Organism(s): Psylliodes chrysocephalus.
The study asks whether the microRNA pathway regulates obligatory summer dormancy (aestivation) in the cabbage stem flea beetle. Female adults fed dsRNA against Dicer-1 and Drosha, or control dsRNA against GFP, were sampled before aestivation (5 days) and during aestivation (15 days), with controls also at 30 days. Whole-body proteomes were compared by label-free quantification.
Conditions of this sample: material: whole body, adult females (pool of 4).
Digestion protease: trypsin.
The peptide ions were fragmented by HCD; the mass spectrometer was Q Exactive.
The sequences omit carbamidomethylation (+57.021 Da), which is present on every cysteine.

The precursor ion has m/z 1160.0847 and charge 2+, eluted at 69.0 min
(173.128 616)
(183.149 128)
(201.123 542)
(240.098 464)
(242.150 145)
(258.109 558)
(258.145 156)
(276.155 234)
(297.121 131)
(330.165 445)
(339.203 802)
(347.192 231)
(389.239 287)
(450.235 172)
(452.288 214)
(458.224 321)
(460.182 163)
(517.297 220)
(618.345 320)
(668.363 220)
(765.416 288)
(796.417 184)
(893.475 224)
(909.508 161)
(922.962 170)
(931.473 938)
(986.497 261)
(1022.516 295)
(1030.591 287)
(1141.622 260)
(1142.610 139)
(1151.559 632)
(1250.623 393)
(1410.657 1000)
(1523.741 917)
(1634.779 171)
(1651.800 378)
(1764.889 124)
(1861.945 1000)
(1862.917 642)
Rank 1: SIEQPLQLCVEEQFTQIEK
Confidence: near certain
Next best: none
Chemical formula: C101H163N25O35S
Calculated mass: 2318.1464 Da
Share of listed intensity explained: 85%
Bond coverage: 16 of 18
Residues the ladder does not order: S1-I2, E18-K19
Marked peaks: 173.128 (a2), 201.123 (b2), 240.098 (int. EQ-H2O), 242.150 (int. LQ), 258.109 (int. EQ), 258.145 (y2-H2O), 276.155 (y2), 330.165 (b3), 339.203 (int. QPL), 389.239 (y3), 452.288 (int. PLQL), 458.224 (b4), 517.297 (y4), 618.345 (y5), 668.363 (b6), 765.416 (y6), 796.417 (b7), 893.475 (y7), 909.508 (b8), 922.962 (y15-NH3++), 931.473 (y15++), 986.497 (y16-H2O++), 1022.516 (y8), 1151.559 (y9), 1250.623 (y10), 1410.657 (y11), 1523.741 (y12), 1634.779 (y13-NH3), 1651.800 (y13), 1764.889 (y14), 1861.945 (y15)